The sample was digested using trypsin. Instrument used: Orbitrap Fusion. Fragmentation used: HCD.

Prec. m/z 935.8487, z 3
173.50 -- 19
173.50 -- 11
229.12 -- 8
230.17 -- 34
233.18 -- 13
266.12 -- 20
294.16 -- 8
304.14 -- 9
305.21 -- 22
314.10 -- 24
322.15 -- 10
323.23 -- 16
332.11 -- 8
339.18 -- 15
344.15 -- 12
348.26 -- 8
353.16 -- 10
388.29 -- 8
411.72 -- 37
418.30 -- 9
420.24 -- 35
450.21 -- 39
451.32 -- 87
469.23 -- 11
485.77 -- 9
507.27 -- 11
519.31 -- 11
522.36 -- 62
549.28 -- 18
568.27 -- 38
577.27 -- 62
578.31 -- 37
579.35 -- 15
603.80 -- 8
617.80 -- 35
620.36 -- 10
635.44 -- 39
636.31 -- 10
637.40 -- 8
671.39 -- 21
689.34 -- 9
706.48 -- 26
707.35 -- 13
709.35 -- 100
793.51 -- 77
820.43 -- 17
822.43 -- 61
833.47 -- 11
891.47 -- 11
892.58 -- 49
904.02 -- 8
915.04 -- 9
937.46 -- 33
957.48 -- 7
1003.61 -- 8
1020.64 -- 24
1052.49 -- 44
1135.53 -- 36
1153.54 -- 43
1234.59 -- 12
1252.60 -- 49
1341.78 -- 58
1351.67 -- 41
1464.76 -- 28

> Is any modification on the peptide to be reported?
Reportable modification: yes; a TMTpro tag on the N-terminus and a TMTpro tag on K21.

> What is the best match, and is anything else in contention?
* (tmtpro)-DSAMIDDTVVIPSHQVSALAK(tmtpro): near certain, 99%

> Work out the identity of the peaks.
| m/z | ion |
|---|---|
| 451.32 | y1 |
| 522.36 | y2 |
| 635.44 | y3 |
| 706.48 | y4 |
| 793.51 | y5 |
| 892.58 | y6 |
| 1020.64 | y7 |
| 579.35 | y8²⁺ |
| 1341.78 | y10 |
| 671.39 | y10²⁺ |
| 420.24 | b1 |
| 507.27 | b2 |
| 578.31 | b3 |
| 709.35 | b4 |
| 822.43 | b5 |
| 937.46 | b6 |
| 1052.49 | b7 |
| 1153.54 | b8 |
| 1252.60 | b9 |
| 1351.67 | b10 |
| 1464.76 | b11 |
| 957.48 | b15²⁺ |
| 1003.61 | y7-NH3 |
| 1135.53 | b8-H2O |
| 1234.59 | b9-H2O |
| 229.12 | int ID |
| 266.12 | int HQ |
| 304.14 | int PSH-H2O |
| 314.10 | int DDT-H2O |
| 322.15 | int PSH |
| 332.11 | int DDT |
| 344.15 | int IDD |
| 353.16 | int SHQ |
| 450.21 | int PSHQ |
| 549.28 | int PSHQV |
| 636.31 | int PSHQVS |
| 305.21 | whole tag |

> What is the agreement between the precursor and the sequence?
The theoretical m/z is 935.8486, which gives an error of +0.1 ppm.

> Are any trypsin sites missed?
None.

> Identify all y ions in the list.
y1, y2, y3, y4, y5, y6, y7, y8 and y10.

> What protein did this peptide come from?
Ankyrin 2 (Ank2, F1M5N3), residues 914 to 934.